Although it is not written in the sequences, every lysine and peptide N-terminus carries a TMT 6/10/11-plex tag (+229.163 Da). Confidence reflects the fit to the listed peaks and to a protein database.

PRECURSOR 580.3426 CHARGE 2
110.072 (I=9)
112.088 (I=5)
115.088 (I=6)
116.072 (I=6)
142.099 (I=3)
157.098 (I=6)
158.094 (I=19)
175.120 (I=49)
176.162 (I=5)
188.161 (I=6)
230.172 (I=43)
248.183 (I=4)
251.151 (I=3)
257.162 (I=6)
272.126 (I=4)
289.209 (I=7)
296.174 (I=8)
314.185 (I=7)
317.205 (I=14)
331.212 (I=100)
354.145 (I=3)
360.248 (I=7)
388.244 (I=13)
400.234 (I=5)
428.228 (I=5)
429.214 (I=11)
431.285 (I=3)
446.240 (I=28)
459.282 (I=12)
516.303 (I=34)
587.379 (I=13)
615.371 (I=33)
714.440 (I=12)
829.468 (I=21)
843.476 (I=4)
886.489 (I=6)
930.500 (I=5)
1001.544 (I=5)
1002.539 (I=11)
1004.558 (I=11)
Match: SAAGVVN[+0.9840]GVR
Certainty: confident, 99%
Could also be: nothing close
Modified residues: deamidation on N7 | Chemical formula: C46[13C]4H87N14[15N]O16 | Theoretical neutral mass: 1158.6560 Da | Explained intensity: 84% | Bonds covered: 9 of 9 | Neutral mass: 1158.671 Da | Stretches of unproven order: none
Peaks accounted for:
y1: 175.12
y3: 331.21
y4: 446.24
y9: 843.48
b1: 317.21
b2: 388.24
b3: 459.28
b4: 516.30
b5: 615.37
b6: 714.44
b7: 829.47
b8: 886.49
y1-NH3: 158.09
y2-NH3: 257.16
y3-NH3: 314.19
y4-H2O: 428.23
y4-NH3: 429.21
a1: 289.21
a2: 360.25
a3: 431.29
a5: 587.38
int. GV: 157.10
int. VN[+0.9840]G: 272.13
immonium R-NH3: 112.09
whole tag: 230.17

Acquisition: The digest was prepared with trypsin. MS2 fragmentation method: HCD.